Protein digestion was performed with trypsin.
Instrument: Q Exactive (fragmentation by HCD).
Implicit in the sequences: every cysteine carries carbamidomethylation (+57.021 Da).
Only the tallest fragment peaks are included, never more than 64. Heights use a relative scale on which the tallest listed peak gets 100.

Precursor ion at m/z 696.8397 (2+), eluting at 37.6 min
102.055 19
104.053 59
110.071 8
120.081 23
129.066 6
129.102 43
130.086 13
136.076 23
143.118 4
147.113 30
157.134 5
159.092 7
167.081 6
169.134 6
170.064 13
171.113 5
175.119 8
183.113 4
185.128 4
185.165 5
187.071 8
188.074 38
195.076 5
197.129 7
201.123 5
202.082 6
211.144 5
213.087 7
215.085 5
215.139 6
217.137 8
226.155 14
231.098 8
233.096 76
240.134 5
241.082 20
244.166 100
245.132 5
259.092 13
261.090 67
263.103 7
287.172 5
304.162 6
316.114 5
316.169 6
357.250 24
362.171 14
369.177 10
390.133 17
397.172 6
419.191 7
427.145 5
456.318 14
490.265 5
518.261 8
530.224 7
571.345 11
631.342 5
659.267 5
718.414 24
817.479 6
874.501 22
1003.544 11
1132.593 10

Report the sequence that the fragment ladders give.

Given a precursor m/z of 696.8397 and a charge of 2+, the neutral mass equals 1391.665 Da.

y series, reading in from the C-terminus, initial value water plus a proton (19.018):
y1 147.113: +128.095 = K
y2 244.166: +97.053 = P
y3 357.250: +113.084 = L/I
y4 456.318: +99.068 = V
y5 571.345: +115.027 = D
y6 718.414: +147.069 = F
y7 817.479: +99.065 = V
y8 874.501: +57.022 = G
y9 1003.544: +129.043 = E
y10 1132.593: +129.049 = E
Remaining mass between the last y ion and MH+: 260.08 = maybe E + M; order not shown

Starting from a proton (1.007), the b series reads from the N-terminus:
b2 261.090: +260.083 = maybe E + M; order not shown
b3 390.133: +129.043 = E

Putting the steps together: [gap 260.083]EEGVFDVLPK. This is not a full sequence. L is written for L/I.

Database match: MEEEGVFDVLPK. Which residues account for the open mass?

260.083: ME, 260.083 by calculation
The whole peptide comes to 1391.664 Da, against 1391.665 measured.

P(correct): 0.99
Peak assignments: y2 (244.166) | a2 (233.096) | b2 (261.090) | imm(M) (104.053) | y1-H2O (129.102) | y1 (147.113) | y3 (357.250) | y6 (718.414) | imm(F) (120.081) | y8 (874.501) | internal EE-H2O (241.082) | imm(E) (102.055) | b3 (390.133) | internal VFD (362.171) | y2-H2O (226.155) | y4 (456.318) | y1-NH3 (130.086) | internal EE (259.092) | y5 (571.345) | y9 (1003.544) | y10 (1132.593) | internal EE-CO (231.098) | internal EG (187.071) | internal GVFD (419.191) | internal FD (263.103) | y7 (817.479) | internal EEG (316.114) | internal LP (211.144)